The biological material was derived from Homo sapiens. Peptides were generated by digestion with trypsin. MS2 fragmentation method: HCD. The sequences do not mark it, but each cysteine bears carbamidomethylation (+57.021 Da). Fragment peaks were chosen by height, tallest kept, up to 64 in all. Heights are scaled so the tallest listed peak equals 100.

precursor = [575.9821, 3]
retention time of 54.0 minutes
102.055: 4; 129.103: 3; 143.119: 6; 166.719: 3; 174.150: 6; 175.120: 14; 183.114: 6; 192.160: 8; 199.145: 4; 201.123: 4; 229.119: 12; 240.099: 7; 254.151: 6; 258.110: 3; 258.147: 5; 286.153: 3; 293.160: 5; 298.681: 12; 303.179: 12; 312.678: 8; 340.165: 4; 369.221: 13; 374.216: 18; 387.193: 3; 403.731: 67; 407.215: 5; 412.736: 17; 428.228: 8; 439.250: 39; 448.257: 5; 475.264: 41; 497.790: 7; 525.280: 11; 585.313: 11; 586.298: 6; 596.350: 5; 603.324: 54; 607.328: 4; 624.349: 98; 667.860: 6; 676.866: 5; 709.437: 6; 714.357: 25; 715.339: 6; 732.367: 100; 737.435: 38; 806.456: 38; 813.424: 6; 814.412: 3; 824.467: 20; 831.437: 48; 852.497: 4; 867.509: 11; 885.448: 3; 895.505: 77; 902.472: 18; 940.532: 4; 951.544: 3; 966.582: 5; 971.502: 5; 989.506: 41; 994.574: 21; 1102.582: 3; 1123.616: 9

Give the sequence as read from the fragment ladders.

A precursor at m/z 575.9821 with charge 3+ means a neutral mass of 1724.924 Da.

y ions, from the C-terminus, starting at water plus a proton (19.018):
y1 175.120: +156.102 = R
y2 303.179: +128.059 = Q
y3 374.216: +71.037 = A
y4 475.264: +101.048 = T
y5 603.324: +128.060 = Q
y6 732.367: +129.043 = E
y7 831.437: +99.070 = V
y8 902.472: +71.035 = A
y9 989.506: +87.034 = S
y10 1102.582: +113.076 = L/I
MH+ - last y ion: 623.35 = a gap of unknown composition

Reading from the N-terminal end, the b series starts at a proton (1.007):
b 428.228: +427.221 = a gap of unknown composition
b 525.280: +97.052 = P
b 624.349: +99.069 = V
b 737.435: +113.086 = L/I
b 824.467: +87.032 = S
b 895.505: +71.038 = A
b 994.574: +99.069 = V
b 1123.616: +129.042 = E

From these steps alone: <427.221>PVLSAVEQTAQR. L is written for L/I.

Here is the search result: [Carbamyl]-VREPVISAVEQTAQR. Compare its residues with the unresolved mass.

The gap of 427.221 is [Carbamyl]-VRE, calculated 427.218.
The whole peptide comes to 1724.917 Da, against 1724.924 measured.

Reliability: almost certain
Annotation: 102.055 = E immonium, 175.120 = y1, 183.114 = int. IS-H2O, 201.123 = int. IS, 229.119 = int. VE, 240.099 = int. EQ-H2O, 258.110 = int. EQ, 258.147 = int. SAV, 286.153 = y2-NH3, 293.160 = y5-H2O 2+, 303.179 = y2, 312.678 = b5 2+, 369.221 = b6 2+, 374.216 = y3, 403.731 = b7-H2O 2+, 407.215 = y7-H2O 2+, 412.736 = b7 2+, 428.228 = b3, 439.250 = b8-H2O 2+, 448.257 = b8 2+, 475.264 = y4, 497.790 = b9 2+, 525.280 = b4, 585.313 = y5-H2O, 586.298 = y5-NH3, 596.350 = a5, 603.324 = y5, 607.328 = b5-NH3, 624.349 = b5, 667.860 = b12-H2O 2+, 676.866 = b12 2+, 709.437 = a6, 714.357 = y6-H2O, 715.339 = y6-NH3, 732.367 = y6, 737.435 = b6, 806.456 = b7-H2O, 813.424 = y7-H2O, 814.412 = y7-NH3, 824.467 = b7, 831.437 = y7, 867.509 = a8, 885.448 = y8-NH3, 895.505 = b8, 902.472 = y8, 966.582 = a9, 971.502 = y9-H2O, 989.506 = y9, 994.574 = b9, 1102.582 = y10, 1123.616 = b10